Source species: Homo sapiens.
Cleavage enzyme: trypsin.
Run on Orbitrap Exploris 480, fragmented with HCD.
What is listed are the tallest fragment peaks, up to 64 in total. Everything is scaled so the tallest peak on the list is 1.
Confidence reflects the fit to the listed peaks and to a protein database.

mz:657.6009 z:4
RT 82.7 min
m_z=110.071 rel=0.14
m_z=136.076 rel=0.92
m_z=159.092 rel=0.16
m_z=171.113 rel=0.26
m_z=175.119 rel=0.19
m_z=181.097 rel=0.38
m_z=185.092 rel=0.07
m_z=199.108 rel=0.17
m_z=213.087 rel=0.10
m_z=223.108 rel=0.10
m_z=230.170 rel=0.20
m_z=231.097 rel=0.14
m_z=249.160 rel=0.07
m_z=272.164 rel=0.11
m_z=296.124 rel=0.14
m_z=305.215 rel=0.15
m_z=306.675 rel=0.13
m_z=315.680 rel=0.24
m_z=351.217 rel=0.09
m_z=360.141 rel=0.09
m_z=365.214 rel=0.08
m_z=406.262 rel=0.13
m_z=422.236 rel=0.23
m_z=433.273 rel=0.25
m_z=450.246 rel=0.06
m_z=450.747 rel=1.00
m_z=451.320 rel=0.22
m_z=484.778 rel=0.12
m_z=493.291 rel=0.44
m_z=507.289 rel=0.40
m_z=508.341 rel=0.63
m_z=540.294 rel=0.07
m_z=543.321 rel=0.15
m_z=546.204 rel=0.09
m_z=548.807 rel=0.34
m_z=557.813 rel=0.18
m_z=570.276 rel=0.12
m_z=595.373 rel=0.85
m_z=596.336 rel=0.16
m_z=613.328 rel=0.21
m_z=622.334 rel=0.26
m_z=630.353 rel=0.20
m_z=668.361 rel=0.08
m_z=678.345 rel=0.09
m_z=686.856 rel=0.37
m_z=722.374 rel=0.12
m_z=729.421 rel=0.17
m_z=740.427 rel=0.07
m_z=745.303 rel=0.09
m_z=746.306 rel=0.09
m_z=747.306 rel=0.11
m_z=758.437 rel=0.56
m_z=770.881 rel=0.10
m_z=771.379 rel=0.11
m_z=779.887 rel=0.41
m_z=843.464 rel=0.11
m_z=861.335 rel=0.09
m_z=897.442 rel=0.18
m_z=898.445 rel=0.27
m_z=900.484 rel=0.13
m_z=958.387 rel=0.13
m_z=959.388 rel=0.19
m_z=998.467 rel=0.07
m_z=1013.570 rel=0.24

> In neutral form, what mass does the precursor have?
By the relation M = (m/z − 1.00728) × 4, M is 2626.374 Da.

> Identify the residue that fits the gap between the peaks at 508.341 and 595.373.
Spacing 87.032 -> serine (S), residue mass 87.032.

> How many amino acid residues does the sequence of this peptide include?
19 residues.

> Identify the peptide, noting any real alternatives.
[TMTpro]-THSVNGITEEADPTIYSGK[TMTpro], probability 99%

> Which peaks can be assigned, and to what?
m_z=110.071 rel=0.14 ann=imm H
m_z=136.076 rel=0.92 ann=imm Y
m_z=159.092 rel=0.16 ann=unassigned
m_z=171.113 rel=0.26 ann=internal GI
m_z=175.119 rel=0.19 ann=unassigned
m_z=181.097 rel=0.38 ann=internal PT-H2O
m_z=185.092 rel=0.07 ann=internal DP-CO
m_z=199.108 rel=0.17 ann=internal PT
m_z=213.087 rel=0.10 ann=internal DP
m_z=223.108 rel=0.10 ann=unassigned
m_z=230.170 rel=0.20 ann=unassigned
m_z=231.097 rel=0.14 ann=internal TE
m_z=249.160 rel=0.07 ann=unassigned
m_z=272.164 rel=0.11 ann=b2^2+
m_z=296.124 rel=0.14 ann=unassigned
m_z=305.215 rel=0.15 ann=cleaved tag
m_z=306.675 rel=0.13 ann=b3-H2O^2+
m_z=315.680 rel=0.24 ann=b3^2+
m_z=351.217 rel=0.09 ann=unassigned
m_z=360.141 rel=0.09 ann=internal TEE
m_z=365.214 rel=0.08 ann=b4^2+
m_z=406.262 rel=0.13 ann=b1
m_z=422.236 rel=0.23 ann=b5^2+
m_z=433.273 rel=0.25 ann=unassigned
m_z=450.246 rel=0.06 ann=unassigned
m_z=450.747 rel=1.00 ann=b6^2+
m_z=451.320 rel=0.22 ann=y1
m_z=484.778 rel=0.12 ann=unassigned
m_z=493.291 rel=0.44 ann=unassigned
m_z=507.289 rel=0.40 ann=b7^2+
m_z=508.341 rel=0.63 ann=y2
m_z=540.294 rel=0.07 ann=unassigned
m_z=543.321 rel=0.15 ann=b2
m_z=546.204 rel=0.09 ann=unassigned
m_z=548.807 rel=0.34 ann=b8-H2O^2+
m_z=557.813 rel=0.18 ann=b8^2+
m_z=570.276 rel=0.12 ann=unassigned
m_z=595.373 rel=0.85 ann=y3
m_z=596.336 rel=0.16 ann=unassigned
m_z=613.328 rel=0.21 ann=b9-H2O^2+
m_z=622.334 rel=0.26 ann=b9^2+
m_z=630.353 rel=0.20 ann=b3
m_z=668.361 rel=0.08 ann=unassigned
m_z=678.345 rel=0.09 ann=b10-NH3^2+
m_z=686.856 rel=0.37 ann=b10^2+
m_z=722.374 rel=0.12 ann=b11^2+
m_z=729.421 rel=0.17 ann=b4
m_z=740.427 rel=0.07 ann=y4-H2O
m_z=745.303 rel=0.09 ann=unassigned
m_z=746.306 rel=0.09 ann=unassigned
m_z=747.306 rel=0.11 ann=unassigned
m_z=758.437 rel=0.56 ann=y4
m_z=770.881 rel=0.10 ann=b12-H2O^2+
m_z=771.379 rel=0.11 ann=b12-NH3^2+
m_z=779.887 rel=0.41 ann=b12^2+
m_z=843.464 rel=0.11 ann=b5
m_z=861.335 rel=0.09 ann=unassigned
m_z=897.442 rel=0.18 ann=unassigned
m_z=898.445 rel=0.27 ann=unassigned
m_z=900.484 rel=0.13 ann=b6
m_z=958.387 rel=0.13 ann=unassigned
m_z=959.388 rel=0.19 ann=unassigned
m_z=998.467 rel=0.07 ann=unassigned
m_z=1013.570 rel=0.24 ann=b7